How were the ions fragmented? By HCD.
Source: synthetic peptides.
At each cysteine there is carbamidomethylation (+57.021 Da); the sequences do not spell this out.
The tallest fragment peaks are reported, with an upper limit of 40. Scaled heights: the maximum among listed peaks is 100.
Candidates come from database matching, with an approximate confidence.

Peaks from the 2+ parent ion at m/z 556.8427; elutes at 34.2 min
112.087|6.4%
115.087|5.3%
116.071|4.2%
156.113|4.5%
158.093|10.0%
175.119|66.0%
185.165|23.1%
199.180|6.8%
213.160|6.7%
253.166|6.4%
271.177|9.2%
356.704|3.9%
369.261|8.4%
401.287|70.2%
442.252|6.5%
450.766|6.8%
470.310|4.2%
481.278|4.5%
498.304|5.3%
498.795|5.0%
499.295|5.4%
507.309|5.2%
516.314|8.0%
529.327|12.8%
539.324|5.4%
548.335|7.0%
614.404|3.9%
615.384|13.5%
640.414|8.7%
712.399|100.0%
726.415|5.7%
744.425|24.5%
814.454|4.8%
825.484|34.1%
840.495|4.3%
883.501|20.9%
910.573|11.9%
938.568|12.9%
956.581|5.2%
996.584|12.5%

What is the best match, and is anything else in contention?
  VLREVDLLR - 99%

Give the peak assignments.
112.09 = imm. R-NH3, 158.09 = y1-NH3, 175.12 = y1, 185.17 = a2, 213.16 = b2, 271.18 = y2-NH3, 356.70 = b6^2+, 369.26 = b3, 401.29 = y3, 442.25 = y7-NH3^2+, 450.77 = y7^2+, 470.31 = a4, 481.28 = b4-NH3, 498.30 = b4, 498.80 = y8-NH3^2+, 499.30 = y8-NH3^2+ isotope, 507.31 = y8^2+, 516.31 = y4, 548.34 = parent-NH3^2+, 615.38 = y5, 712.40 = b6, 726.42 = y6-H2O, 744.43 = y6, 825.48 = b7, 883.50 = y7-NH3, 910.57 = a8, 938.57 = b8, 996.58 = y8-NH3

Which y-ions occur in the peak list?
y1, y3, y4, y5, y6, y7 and y8.